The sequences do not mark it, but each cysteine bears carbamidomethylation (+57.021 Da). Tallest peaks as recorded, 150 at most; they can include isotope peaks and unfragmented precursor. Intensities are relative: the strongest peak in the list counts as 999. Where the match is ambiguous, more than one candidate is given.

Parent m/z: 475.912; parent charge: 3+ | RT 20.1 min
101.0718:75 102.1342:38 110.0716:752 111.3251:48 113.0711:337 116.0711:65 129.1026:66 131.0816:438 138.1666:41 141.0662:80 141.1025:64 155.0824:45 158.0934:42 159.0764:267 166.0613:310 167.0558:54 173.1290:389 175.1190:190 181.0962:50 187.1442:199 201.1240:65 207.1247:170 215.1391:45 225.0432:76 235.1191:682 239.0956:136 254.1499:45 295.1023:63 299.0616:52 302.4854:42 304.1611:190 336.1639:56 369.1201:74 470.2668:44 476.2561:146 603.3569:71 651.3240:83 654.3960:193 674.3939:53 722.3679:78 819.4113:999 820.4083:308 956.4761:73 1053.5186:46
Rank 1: GTLTPHPASQW(+3.99)AR
Chance of being right: 85%
Modified residues: oxidation to kynurenine on W11
Molecular formula: C62H96N20O19
Monoisotopic mass: 1424.7161 Da
Intensity explained: 66%
Bonds covered: 7 of 12
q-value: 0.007
Residues the ladder does not order: G1-T2, L3-T4, S9-A12
Fragment ions: Imm-Q 101.0718, Imm-H 110.0716, a2 131.0816, b2-H2O 141.0662, y1-NH3 158.0934, b2 159.0764, y1 175.1190, int. TL-CO 187.1442, int. PH-CO 207.1247, int. TL 215.1391, int. PH 235.1191, b3-H2O 254.1499, b6++ 304.1611, int. TPH 336.1639, b5 470.2668, y5 651.3240, y6 722.3679, y7 819.4113, y7 M+1 820.4083, y8 956.4761, y9 1053.5186

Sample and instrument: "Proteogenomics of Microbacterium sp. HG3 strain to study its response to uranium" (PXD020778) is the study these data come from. The sample analysed here came from Microbacterium sp. The sample: strain: HG3. Enzyme used for proteolysis: trypsin. Acquisition instrument: Q Exactive HF.